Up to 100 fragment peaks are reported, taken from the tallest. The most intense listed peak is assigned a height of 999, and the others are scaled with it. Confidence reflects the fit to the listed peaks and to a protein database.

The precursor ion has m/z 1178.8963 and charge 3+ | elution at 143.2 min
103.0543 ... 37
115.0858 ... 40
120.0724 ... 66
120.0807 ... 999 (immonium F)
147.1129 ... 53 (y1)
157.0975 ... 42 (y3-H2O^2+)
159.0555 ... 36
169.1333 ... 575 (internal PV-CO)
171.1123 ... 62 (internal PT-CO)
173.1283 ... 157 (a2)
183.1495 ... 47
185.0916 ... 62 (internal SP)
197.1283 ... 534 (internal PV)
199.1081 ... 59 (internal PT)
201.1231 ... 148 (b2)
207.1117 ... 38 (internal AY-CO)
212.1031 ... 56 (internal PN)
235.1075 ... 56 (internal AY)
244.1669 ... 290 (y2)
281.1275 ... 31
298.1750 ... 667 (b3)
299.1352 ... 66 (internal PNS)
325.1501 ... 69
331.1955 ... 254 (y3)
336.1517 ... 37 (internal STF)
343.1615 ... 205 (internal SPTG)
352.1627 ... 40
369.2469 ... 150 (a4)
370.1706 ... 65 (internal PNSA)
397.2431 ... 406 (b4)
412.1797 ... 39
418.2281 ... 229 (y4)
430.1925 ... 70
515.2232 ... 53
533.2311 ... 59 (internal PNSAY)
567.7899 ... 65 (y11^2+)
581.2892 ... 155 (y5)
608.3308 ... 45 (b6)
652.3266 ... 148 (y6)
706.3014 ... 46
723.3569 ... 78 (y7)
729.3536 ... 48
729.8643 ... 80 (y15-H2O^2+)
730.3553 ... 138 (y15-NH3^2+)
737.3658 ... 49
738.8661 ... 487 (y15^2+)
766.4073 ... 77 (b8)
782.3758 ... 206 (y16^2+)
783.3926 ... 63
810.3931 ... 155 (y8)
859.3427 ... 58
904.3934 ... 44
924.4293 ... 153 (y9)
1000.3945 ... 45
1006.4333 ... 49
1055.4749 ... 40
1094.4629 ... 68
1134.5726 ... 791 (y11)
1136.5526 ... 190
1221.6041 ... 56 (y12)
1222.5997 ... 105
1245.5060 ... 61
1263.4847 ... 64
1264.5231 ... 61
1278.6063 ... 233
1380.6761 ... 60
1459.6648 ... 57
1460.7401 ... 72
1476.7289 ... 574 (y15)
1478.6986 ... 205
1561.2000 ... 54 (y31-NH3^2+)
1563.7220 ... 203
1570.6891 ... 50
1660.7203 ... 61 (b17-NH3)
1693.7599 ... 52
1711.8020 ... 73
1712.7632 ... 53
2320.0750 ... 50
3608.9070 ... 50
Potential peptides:
1. SLPVPNSAYGGPDFSSTFFSPTGSPLNSAAYSSPK: 0.99
Elemental formula: C160H232N38O53; Precursor mass error: +1.2 ppm; Explained intensity: 76%; Organism: Homo sapiens; Observed mass: 3533.667 Da; Residues whose order the peaks leave open: S1-L2, P5-N6, S7-A8, Y9-F19, P21-G23, P25-L26

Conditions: The sample was prepared from Homo sapiens. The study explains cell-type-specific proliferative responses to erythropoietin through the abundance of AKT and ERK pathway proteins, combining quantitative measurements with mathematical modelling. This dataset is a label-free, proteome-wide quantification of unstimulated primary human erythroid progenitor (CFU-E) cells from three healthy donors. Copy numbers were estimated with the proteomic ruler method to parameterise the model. Conditions of this sample: strain: primary erythroid progenitor (CFU-E) cells; material: whole cell lysate; clinical group: healthy donor; treatment: unstimulated, growth factor deprived; method: label-free LC-MS/MS, Q Exactive. Dissociation method: HCD.